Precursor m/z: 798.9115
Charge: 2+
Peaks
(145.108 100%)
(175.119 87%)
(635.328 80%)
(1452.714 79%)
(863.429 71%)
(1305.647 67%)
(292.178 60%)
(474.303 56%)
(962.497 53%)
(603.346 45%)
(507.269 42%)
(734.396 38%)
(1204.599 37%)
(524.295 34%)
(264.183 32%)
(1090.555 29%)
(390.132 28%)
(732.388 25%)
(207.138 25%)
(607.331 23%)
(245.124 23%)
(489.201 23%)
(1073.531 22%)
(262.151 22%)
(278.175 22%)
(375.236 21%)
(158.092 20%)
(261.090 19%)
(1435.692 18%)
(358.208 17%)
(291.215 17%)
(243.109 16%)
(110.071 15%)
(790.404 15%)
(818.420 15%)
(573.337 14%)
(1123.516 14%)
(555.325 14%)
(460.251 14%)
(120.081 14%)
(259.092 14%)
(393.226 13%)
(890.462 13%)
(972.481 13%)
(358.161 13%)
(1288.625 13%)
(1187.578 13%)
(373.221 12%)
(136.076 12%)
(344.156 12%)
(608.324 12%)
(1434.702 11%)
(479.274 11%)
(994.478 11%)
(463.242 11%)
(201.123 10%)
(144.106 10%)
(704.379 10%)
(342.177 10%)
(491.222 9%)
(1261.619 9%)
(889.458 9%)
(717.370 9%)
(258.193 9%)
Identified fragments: y1+ at 175.119, y2+ at 262.151, y3+ at 375.236, y4+ at 474.303, y5+ at 603.346, y6+ at 732.388, y7+ at 863.429, y8+ at 962.497, y9+ at 1090.555, y10+ at 1204.599, y11+ at 1305.647, b1+ at 292.178, b2+ at 393.226, b3+ at 507.269, b4+ at 635.328, b5+ at 734.396, b7+ at 994.478, b8+ at 1123.516, y1-NH3+ at 158.092, y2-NH3+ at 245.124, y3-NH3+ at 358.208, y9-NH3+ at 1073.531, y10-NH3+ at 1187.578, y11-NH3+ at 1288.625, b5-NH3+ at 717.370, a1+ at 264.183, a3+ at 479.274, a4+ at 607.331, parent-NH3++ at 790.404, int(LS) at 201.123, int(NQ) at 243.109, int(EE) at 259.092, int(ME) at 261.090, int(NQV) at 342.177, int(TNQ) at 344.156, int(EEV) at 358.161, int(MEE) at 390.132, int(VMEE) at 489.201, imm F at 120.081, whole tag at 145.108
Candidates:
- (+144.10)-FTNQVMEEVLSR	firm, 99%
Modified residues: an iTRAQ 4-plex tag on the N-terminus | Chemical formula: C66[13C]3H113N18[15N]O22S | Calculated monoisotopic mass: 1595.8099 Da | Share of listed intensity explained: 75% | Bond coverage: 11 of 11 | Protein: Maestro heat-like repeat-containing protein family member 1 (Mroh1, E0CZ22) | Location: 121-132 | Protein's organism: Mus musculus | Residues the ladder does not order: none

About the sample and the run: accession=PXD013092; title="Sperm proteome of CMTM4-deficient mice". Organism of origin: Mus musculus. The sample: material: sperm; itraq mix: Cmtm4 knockout and wild type. The peptides come from proteins digested with trypsin. Source instrument: Q Exactive.